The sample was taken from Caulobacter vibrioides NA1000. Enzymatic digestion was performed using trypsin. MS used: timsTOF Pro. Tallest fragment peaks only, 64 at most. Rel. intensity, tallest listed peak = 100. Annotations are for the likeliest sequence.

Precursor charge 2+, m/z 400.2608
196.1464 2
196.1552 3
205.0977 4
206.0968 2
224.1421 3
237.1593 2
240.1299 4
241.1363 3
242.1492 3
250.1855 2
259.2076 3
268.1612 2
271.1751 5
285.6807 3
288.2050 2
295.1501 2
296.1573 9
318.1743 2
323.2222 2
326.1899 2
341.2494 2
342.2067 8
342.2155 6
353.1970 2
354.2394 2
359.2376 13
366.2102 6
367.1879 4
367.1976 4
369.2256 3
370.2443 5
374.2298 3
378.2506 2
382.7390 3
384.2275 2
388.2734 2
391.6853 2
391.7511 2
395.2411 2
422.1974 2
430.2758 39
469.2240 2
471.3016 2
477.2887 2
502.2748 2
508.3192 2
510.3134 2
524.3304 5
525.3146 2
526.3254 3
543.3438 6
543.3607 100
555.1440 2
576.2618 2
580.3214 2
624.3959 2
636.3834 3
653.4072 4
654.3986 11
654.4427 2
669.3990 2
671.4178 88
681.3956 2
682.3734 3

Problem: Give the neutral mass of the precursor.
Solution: In daltons, 798.507, from (m/z − 1.00728) × 2.

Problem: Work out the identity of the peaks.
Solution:
- 288.2050: y2 +LR
- 359.2376: y3 +A
- 430.2758: y4 +A
- 543.3607: y5 +L
- 671.4178: y6 +Q
- 370.2443: b3 +KQL
- 271.1751: y2-NH3
- 342.2155: y3-NH3
- 391.7511: precursor-NH3++
- 242.1492: internal QL

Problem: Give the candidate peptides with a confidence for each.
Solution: KQLAALR [99%]

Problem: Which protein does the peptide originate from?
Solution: Conserved hypothetical cytosolic protein (CCNA_01139, A0A0H3C6K4), residues 89 to 95.

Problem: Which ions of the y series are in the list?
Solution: y2, y3, y4, y5 and y6.

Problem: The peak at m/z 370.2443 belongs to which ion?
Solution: m/z 370.2443 represents b3, namely the first 3 residues (KQL), charge 1+.

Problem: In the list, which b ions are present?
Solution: b3.